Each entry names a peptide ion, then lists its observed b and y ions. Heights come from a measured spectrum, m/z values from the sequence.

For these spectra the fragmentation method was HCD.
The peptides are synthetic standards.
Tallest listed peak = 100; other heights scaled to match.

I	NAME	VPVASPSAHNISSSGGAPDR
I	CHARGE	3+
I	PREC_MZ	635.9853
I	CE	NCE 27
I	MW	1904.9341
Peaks
  175.119/9 "y(1)"
  197.128/56 "b(2)"
  296.197/12 "b(3)"
  367.234/12 "b(4)"
  387.199/7 "y(3)"
  423.727/7 "b(9)++"
  454.266/7 "b(5)"
  458.236/1 "y(4)"
  480.749/31 "b(10)++"
  515.257/7 "y(5)"
  537.291/15 "b(11)++"
  572.279/18 "y(6)"
  580.807/6 "b(12)++"
  599.284/10 "y(12)++"
  624.323/4 "b(13)++"
  634.803/4 "y(13)++"
  659.311/16 "y(7)"
  678.319/3 "y(14)++"
  709.388/3 "b(8)"
  726.845/63 "y(15)++"
  746.343/24 "y(8)"
  760.379/1 "b(17)++"
  770.361/49 "y(16)++"
  805.880/100 "y(17)++"
  833.375/57 "y(9)"
  855.414/74 "y(18)++"
  903.940/28 "y(19)++"
  946.459/16 "y(10)"
  1060.502/12 "y(11)"
  1197.561/4 "y(12)"

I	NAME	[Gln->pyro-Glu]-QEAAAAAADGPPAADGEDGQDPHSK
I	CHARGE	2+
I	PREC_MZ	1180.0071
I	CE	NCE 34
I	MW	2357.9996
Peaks
  147.113/1 "y(1)"
  234.145/8 "y(2)"
  312.119/31 "b(3)"
  371.204/7 "y(3)"
  383.156/83 "b(4)"
  454.193/100 "b(5)"
  468.257/90 "y(4)"
  525.230/69 "b(6)"
  583.283/5 "y(5)"
  596.267/22 "b(7)"
  667.305/5 "b(8)"
  712.308/5 "y(14)++"
  760.834/25 "y(15)++"
  768.363/26 "y(7)"
  789.345/5 "y(16)++"
  883.390/9 "y(8)"
  1012.433/3 "y(9)"
  1069.454/26 "y(10)"
  1184.481/13 "y(11)"
  1255.519/13 "y(12)"
  1326.556/5 "y(13)"
  1423.608/14 "y(14)"
  1520.661/12 "y(15)"
  1577.683/14 "y(16)"
  1692.710/4 "y(17)"
  1763.747/3 "y(18)"
  1834.784/3 "y(19)"

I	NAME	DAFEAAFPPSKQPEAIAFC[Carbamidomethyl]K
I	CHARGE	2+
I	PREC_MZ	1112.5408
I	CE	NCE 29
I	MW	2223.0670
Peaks
  147.113/3 "y(1)"
  187.071/2 "b(2)"
  307.143/29 "y(2)"
  334.140/13 "b(3)"
  454.212/23 "y(3)"
  463.182/16 "b(4)"
  525.249/28 "y(4)"
  534.219/36 "b(5)"
  605.257/70 "b(6)"
  638.333/6 "y(5)"
  688.356/4 "y(12)++"
  709.370/7 "y(6)"
  736.882/100 "y(13)++"
  752.325/21 "b(7)"
  758.359/2 "b(14)++"
  793.878/5 "b(15)++"
  810.416/17 "y(14)++"
  845.935/4 "y(15)++"
  849.378/2 "b(8)"
  850.420/3 "b(16)++"
  881.453/7 "y(16)++"
  885.938/2 "b(17)++"
  935.466/26 "y(8)"
  945.975/3 "y(17)++"
  1055.027/4 "y(19)++"
  1063.524/5 "y(9)"
  1191.619/2 "y(10)"
  1278.651/3 "y(11)"
  1289.616/6 "b(12)"
  1375.704/11 "y(12)"
  1472.757/42 "y(13)"
  1619.825/1 "y(14)"

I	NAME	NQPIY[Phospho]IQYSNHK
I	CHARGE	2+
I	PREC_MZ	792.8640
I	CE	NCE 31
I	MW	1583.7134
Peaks
  147.113/7 "y(1)"
  243.109/29 "b(2)"
  284.172/6 "y(2)"
  340.162/5 "b(3)"
  398.215/3 "y(3)"
  485.247/10 "y(4)"
  566.745/5 "y(8)++"
  623.287/7 "y(9)++"
  648.310/17 "y(5)"
  671.813/100 "y(10)++"
  776.369/12 "y(6)"
  889.453/17 "y(7)"
  1132.482/27 "y(8)"
  1245.566/7 "y(9)"
  1342.619/56 "y(10)"

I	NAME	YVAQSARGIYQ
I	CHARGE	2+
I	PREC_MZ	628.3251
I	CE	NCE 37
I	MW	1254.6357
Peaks
  147.076/46 "y(1)"
  263.139/55 "b(2)"
  310.140/28 "y(2)"
  334.176/8 "b(3)"
  462.235/1 "b(4)"
  636.346/5 "y(5)"
  707.383/12 "y(6)"
  776.405/7 "b(7)"
  794.416/45 "y(7)"
  833.426/7 "b(8)"
  922.474/25 "y(8)"
  946.510/9 "b(9)"
  993.511/100 "y(9)"
  1092.580/8 "y(10)"
  1109.574/3 "b(10)"

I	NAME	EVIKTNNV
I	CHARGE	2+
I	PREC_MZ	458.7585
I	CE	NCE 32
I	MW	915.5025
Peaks
  118.086/66 "y(1)"
  229.118/57 "b(2)"
  232.129/28 "y(2)"
  342.202/14 "b(3)"
  346.172/10 "y(3)"
  447.220/18 "y(4)"
  575.315/81 "y(5)"
  685.388/14 "b(6)"
  688.399/100 "y(6)"
  799.431/15 "b(7)"

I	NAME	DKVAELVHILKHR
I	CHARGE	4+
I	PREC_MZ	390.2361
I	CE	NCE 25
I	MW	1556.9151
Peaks
  156.593/18 "y(2)++"
  175.119/30 "y(1)"
  244.129/17 "b(2)"
  268.505/16 "y(6)+++"
  272.142/6 "b(5)++"
  301.528/11 "y(7)+++"
  312.178/24 "y(2)"
  333.724/11 "y(5)++"
  339.222/17 "y(8)+++"
  343.198/16 "b(3)"
  402.254/100 "y(6)++"
  405.916/14 "y(10)+++"
  414.235/17 "b(4)"
  438.938/22 "y(11)+++"
  440.273/11 "y(3)"
  446.748/9 "b(8)++"
  451.788/69 "y(7)++"
  461.942/5 "b(12)+++"
  503.290/7 "b(9)++"
  508.330/60 "y(8)++"
  543.277/32 "b(5)"
  553.357/27 "y(4)"
  572.851/49 "y(9)++"
  608.370/60 "y(10)++"
  656.361/20 "b(6)"
  666.441/17 "y(5)"
  755.430/3 "b(7)"
  803.500/3 "y(6)"

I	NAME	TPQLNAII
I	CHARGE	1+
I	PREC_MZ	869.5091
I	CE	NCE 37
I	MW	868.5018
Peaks
  199.108/32 "b(2)"
  327.166/82 "b(3)"
  440.250/66 "b(4)"
  554.293/100 "b(5)"

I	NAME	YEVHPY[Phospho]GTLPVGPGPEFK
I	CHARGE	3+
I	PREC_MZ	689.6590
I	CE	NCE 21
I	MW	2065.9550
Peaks
  147.113/1 "y(1)"
  294.181/1 "y(2)"
  337.679/8 "y(6)++"
  366.190/8 "y(7)++"
  464.250/100 "y(9)++"
  514.200/4 "b(8)++"
  520.277/1 "y(4)"
  520.792/4 "y(10)++"
  529.241/2 "b(4)"
  570.742/10 "b(9)++"
  619.268/13 "b(10)++"
  668.802/6 "b(11)++"
  674.351/26 "y(6)"
  697.313/11 "b(12)++"
  731.372/32 "y(7)"
  830.441/7 "y(8)"
  887.932/1 "y(16)++"
  927.493/38 "y(9)"
  1027.392/12 "b(8)"
  1140.476/57 "b(9)"
  1336.597/4 "b(11)"
  1393.619/1 "b(12)"

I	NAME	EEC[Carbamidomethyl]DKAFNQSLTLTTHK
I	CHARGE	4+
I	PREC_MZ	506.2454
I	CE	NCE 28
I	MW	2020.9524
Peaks
  147.113/21 "y(1)"
  243.637/8 "y(4)++"
  259.092/8 "b(2)"
  284.172/19 "y(2)"
  300.179/11 "y(5)++"
  350.703/19 "y(6)++"
  385.219/28 "y(3)"
  407.245/13 "y(7)++"
  450.761/19 "y(8)++"
  486.267/79 "y(4)"
  496.944/4 "y(13)+++"
  497.700/4 "b(8)++"
  514.790/9 "y(9)++"
  535.286/15 "y(14)+++"
  561.730/6 "b(9)++"
  571.812/28 "y(10)++"
  588.630/21 "y(15)+++"
  599.351/68 "y(5)"
  605.246/8 "b(10)++"
  645.346/9 "y(11)++"
  680.865/9 "y(12)++"
  700.399/100 "y(6)"
  712.312/6 "b(12)++"
  733.282/4 "b(6)"
  813.483/25 "y(7)"
  880.351/4 "b(7)"
  900.515/25 "y(8)"

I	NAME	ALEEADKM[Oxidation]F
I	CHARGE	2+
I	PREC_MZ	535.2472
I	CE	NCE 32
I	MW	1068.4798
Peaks
  166.086/20 "y(1)"
  185.128/100 "b(2)"
  313.122/31 "y(2)"
  314.171/16 "b(3)"
  379.190/5 "b(7)++"
  441.217/33 "y(3)"
  443.214/7 "b(4)"
  499.729/2 "y(8)++"
  514.251/4 "b(5)"
  556.244/34 "y(4)"
  627.281/53 "y(5)"
  629.278/6 "b(6)"
  756.323/45 "y(6)"
  885.366/61 "y(7)"
  904.408/5 "b(8)"
  998.450/3 "y(8)"